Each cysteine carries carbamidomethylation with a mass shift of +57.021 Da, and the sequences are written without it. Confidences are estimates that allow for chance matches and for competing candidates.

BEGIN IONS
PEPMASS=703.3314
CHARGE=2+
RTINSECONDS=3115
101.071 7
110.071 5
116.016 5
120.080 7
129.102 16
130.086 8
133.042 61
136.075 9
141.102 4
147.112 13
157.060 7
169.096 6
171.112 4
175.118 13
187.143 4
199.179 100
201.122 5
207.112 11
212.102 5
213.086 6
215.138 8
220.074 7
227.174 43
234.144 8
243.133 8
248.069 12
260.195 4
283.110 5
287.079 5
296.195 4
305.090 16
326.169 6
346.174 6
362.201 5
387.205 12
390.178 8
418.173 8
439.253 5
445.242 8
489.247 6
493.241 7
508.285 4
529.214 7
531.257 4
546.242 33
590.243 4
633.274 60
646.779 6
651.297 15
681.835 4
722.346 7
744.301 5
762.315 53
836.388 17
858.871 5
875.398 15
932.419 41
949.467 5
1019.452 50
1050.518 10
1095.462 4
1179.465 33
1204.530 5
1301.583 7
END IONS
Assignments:
175.118: y1
546.242: y4
633.274: y5
762.315: y6
875.398: y7
932.419: y8
1019.452: y9
590.243: y10++
227.174: b2
387.205: b3
531.257: b5
529.214: y4-NH3
744.301: y6-H2O
199.179: a2
171.112: internal GL
212.102: internal PN
215.138: internal LE-CO
220.074: internal CS-CO
243.133: internal LE
248.069: internal CS
287.079: internal CSG-H2O
305.090: internal CSG
418.173: internal LCSG
133.042: Imm-C(cam)
Proposed peptide: LLCSGLESPNCR, high
Molecular formula: C56H96N18O20S2
Calculated mass: 1404.6490 Da
Observed mass: 1404.648 Da
Stretches of unproven order: P9-C11

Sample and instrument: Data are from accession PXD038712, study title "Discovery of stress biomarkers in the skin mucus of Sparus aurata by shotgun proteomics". Sample species: Sparus aurata. Experimental condition: material: skin mucus; treatment: hypoxia. The sample was digested using trypsin. Instrument used: Q Exactive.